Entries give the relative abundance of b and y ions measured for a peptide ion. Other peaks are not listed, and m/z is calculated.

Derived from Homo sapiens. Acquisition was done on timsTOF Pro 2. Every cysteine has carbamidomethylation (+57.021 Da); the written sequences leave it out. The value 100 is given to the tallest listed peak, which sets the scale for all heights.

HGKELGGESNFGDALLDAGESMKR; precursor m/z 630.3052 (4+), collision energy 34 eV
[447.2109,100%] y8++, [521.2864,91%] y4, [1006.4986,89%] y9,
[560.2950,58%] y10++, [503.7529,55%] y9++, [664.7969,54%] b13++,
[505.2385,49%] b10++, [895.4268,41%] b9, [650.3290,40%] y5,
[1009.4697,40%] b10, [1190.6198,40%] y11, [778.3876,35%] y7,
[565.3093,30%] b5, [607.2834,28%] b12++, [893.4146,23%] y8,
[700.3155,12%] b14++, [808.3948,12%] b8, [707.3505,11%] y6

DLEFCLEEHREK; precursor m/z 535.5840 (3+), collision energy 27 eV
[414.2039,100%] y6++, [698.3580,97%] y5, [827.4006,82%] y6,
[550.7613,74%] y8++, [470.7460,71%] y7++, [688.8168,55%] y10++,
[624.2955,38%] y9++, [1100.5153,18%] y8, [569.3154,17%] y4,
[940.4847,15%] y7

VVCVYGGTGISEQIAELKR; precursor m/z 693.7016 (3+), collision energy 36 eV
[616.3777,100%] y5, [811.4308,70%] y15++, [359.1747,60%] b3,
[1073.5950,60%] y9, [986.5629,51%] y8, [458.2432,46%] b4,
[729.8992,46%] y14++, [672.8777,43%] y12++, [416.2980,40%] y3,
[545.3406,40%] y4, [857.5203,40%] y7, [493.7851,38%] y8++,
[537.3011,37%] y9++, [1401.7697,32%] y13, [1344.7482,31%] y12,
[940.9803,28%] y17++, [303.2139,26%] y2, [729.4617,24%] y6,
[622.3539,23%] y11++, [593.8431,19%] y10++, [1186.6790,17%] y10,
[1621.8544,14%] y15, [701.3884,14%] y13++, [678.3279,7%] b6,
[860.9650,6%] y16++, [990.5146,6%] y18++, [1243.7004,6%] y11,
[1458.7911,6%] y14

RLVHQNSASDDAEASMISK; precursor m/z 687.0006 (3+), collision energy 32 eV
[791.3662,100%] b15++, [554.7783,98%] b10++, [369.2609,90%] b3,
[565.3014,83%] y5, [612.2918,81%] b11++, [418.2303,79%] b7++,
[636.3385,54%] y6, [836.4182,40%] y8

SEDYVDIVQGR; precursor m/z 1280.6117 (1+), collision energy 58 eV
[949.5101,100%] y8, [822.3516,76%] b7, [709.2675,66%] b6,
[495.1722,17%] b4, [572.3515,17%] y5

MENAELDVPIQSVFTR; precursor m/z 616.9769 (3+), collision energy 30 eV
[423.2350,100%] y3, [522.3035,74%] y4, [474.2691,69%] y8++,
[688.2971,69%] b6, [609.3355,53%] y5, [803.3240,46%] b7,
[737.3940,37%] y6, [850.4781,29%] y7, [575.2130,26%] b5,
[375.1333,25%] b3, [947.5309,12%] y8, [1274.7103,12%] y11

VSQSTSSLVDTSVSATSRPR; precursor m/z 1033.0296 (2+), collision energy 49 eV
[272.1717,100%] y2, [1275.6652,97%] y12, [1061.5698,54%] y10,
[1388.7493,34%] y13, [889.4625,20%] b9, [960.5221,20%] y9,
[402.1983,16%] b4

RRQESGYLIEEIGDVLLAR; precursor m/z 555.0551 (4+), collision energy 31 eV
[616.8228,100%] b10++, [495.7594,54%] b8++, [823.9103,50%] b14++,
[743.4410,35%] y7, [681.3441,30%] b11++, [439.2174,30%] b7++,
[686.4196,29%] y6, [472.3242,25%] y4, [552.3015,15%] b9++,
[985.5677,15%] y9, [1232.6382,11%] b10, [359.2401,8%] y3,
[856.5251,8%] y8, [1114.6102,8%] y10, [571.3926,7%] y5